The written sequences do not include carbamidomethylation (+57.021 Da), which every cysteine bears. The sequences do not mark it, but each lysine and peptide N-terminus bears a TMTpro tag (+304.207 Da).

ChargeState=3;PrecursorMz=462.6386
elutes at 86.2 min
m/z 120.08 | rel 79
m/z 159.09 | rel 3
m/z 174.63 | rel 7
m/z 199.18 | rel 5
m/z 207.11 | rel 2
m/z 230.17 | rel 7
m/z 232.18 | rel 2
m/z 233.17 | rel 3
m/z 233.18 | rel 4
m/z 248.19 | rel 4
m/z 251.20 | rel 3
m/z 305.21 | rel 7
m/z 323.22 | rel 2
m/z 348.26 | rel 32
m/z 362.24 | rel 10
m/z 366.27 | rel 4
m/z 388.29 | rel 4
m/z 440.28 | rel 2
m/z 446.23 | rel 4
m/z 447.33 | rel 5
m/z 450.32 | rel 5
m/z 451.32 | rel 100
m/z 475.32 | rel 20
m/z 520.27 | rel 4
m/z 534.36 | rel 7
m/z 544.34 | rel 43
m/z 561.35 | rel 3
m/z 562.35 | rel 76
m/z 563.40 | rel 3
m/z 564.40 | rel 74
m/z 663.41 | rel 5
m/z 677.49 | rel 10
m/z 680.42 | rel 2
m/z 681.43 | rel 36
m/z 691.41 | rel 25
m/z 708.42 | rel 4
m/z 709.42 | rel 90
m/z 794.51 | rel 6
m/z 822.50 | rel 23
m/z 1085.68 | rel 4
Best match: GISFIIK
Est. probability: 0.60
Also possible: GLSFLLK (prob. 0.40)
I/L variants: identical fragment masses.
Neutral mass: 1384.894 Da
Fragment assignments under the best match:
m/z 120.08 | rel 79 | id imm F
m/z 159.09 | rel 3 | id ?
m/z 174.63 | rel 7 | id ?
m/z 199.18 | rel 5 | id ?
m/z 207.11 | rel 2 | id ?
m/z 230.17 | rel 7 | id ?
m/z 232.18 | rel 2 | id ?
m/z 233.17 | rel 3 | id ?
m/z 233.18 | rel 4 | id ?
m/z 248.19 | rel 4 | id ?
m/z 251.20 | rel 3 | id ?
m/z 305.21 | rel 7 | id intact tag
m/z 323.22 | rel 2 | id ?
m/z 348.26 | rel 32 | id ?
m/z 362.24 | rel 10 | id b1
m/z 366.27 | rel 4 | id ?
m/z 388.29 | rel 4 | id ?
m/z 440.28 | rel 2 | id ?
m/z 446.23 | rel 4 | id ?
m/z 447.33 | rel 5 | id a2
m/z 450.32 | rel 5 | id ?
m/z 451.32 | rel 100 | id y1
m/z 475.32 | rel 20 | id b2
m/z 520.27 | rel 4 | id ?
m/z 534.36 | rel 7 | id a3
m/z 544.34 | rel 43 | id b3-H2O
m/z 561.35 | rel 3 | id ?
m/z 562.35 | rel 76 | id b3
m/z 563.40 | rel 3 | id ?
m/z 564.40 | rel 74 | id y2
m/z 663.41 | rel 5 | id ?
m/z 677.49 | rel 10 | id y3
m/z 680.42 | rel 2 | id ?
m/z 681.43 | rel 36 | id a4
m/z 691.41 | rel 25 | id b4-H2O
m/z 708.42 | rel 4 | id ?
m/z 709.42 | rel 90 | id b4
m/z 794.51 | rel 6 | id a5
m/z 822.50 | rel 23 | id b5
m/z 1085.68 | rel 4 | id ?

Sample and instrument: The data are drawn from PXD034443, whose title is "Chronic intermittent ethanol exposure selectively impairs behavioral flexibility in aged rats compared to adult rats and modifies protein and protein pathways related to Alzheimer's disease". The sample under study is from Rattus norvegicus. Sample conditions: material: hippocampus; time: aged (70 weeks old at start); tmt mix: ethanol gavage and water gavage rats; fraction: 3. The proteins were cleaved with trypsin. Acquired on Q Exactive HF.